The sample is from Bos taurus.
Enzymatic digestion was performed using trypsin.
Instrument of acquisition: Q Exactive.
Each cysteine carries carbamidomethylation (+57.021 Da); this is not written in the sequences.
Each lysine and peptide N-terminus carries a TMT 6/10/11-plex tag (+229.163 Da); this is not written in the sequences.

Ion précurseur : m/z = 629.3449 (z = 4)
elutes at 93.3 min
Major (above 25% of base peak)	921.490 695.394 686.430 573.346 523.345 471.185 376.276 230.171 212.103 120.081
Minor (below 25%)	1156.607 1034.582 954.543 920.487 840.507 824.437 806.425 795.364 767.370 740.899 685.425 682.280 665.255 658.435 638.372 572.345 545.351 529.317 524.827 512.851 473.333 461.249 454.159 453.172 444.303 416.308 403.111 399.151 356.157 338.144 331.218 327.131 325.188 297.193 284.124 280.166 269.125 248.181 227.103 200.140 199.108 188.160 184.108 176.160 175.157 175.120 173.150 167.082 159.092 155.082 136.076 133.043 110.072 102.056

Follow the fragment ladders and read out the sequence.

Converting the precursor at m/z 629.3449 (4+) to neutral mass gives 2513.350 Da.

y series read C-terminus first; origin at water plus a proton (19.018):
y1 376.276: +357.258 = K(+229.16)
y2 523.345: +147.069 = F
y3 638.372: +115.027 = D
y4 695.394: +57.022 = G
y5 824.437: +129.043 = E
y6 921.490: +97.053 = P
y7 1034.582: +113.092 = L/I
From the final y ion to the whole peptide (MH+): 1479.78 = unidentified residues

b fragments, read from the N-terminus, starting with one proton (1.007):
b1 331.218: +330.211 = T with the terminal +229.16
b2 444.303: +113.085 = L/I
b3 573.346: +129.043 = E
b4 686.430: +113.084 = L/I
b6 840.507: +154.077 = maybe G + P; order not shown
b7 954.543: +114.036 = N
b9 1156.607: +202.064 = maybe A + M, or D + S; order not shown

From b 1156.607, y 1034.582 and the neutral mass: 324.18 = unidentified residues

These singly charged ions give only part of the sequence: TLEL(154.077 Da)N(202.064 Da)(324.18 Da)LPEGDFK. Each L may be isoleucine.

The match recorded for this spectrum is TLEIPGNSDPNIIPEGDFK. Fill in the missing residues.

154.077 = PG (calculated 154.074)
202.064 = SD (calculated 202.059)
324.18 = PNI (calculated 324.180)
Peptide mass: 2513.342 Da (calculated).

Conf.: 99%
Annotated peaks: 573.35 b(3); 686.43 b(4); 921.49 y(6); 212.10 int(PN); 230.17 intact tag; 471.19 int(PGNSD); 523.35 y(2); 376.28 y(1); 120.08 immonium F; 695.39 y(4); 199.11 int(PE-CO); 1156.61 b(9); 461.25 y(6)²⁺; 227.10 int(PE); 325.19 int(PNI); 444.30 b(2); 824.44 y(5); 331.22 b(1); 545.35 a(3); 658.44 a(4); 184.11 int(PN-CO); 269.13 int(PGN); 155.08 int(PG); 102.06 immonium E; 399.15 int(PEGD); 327.13 int(DPN); 638.37 y(3); 356.16 int(PGNS); 840.51 b(6); 284.12 int(PEG); 806.43 y(5)-H2O; 416.31 a(2); 954.54 b(7); 1034.58 y(7)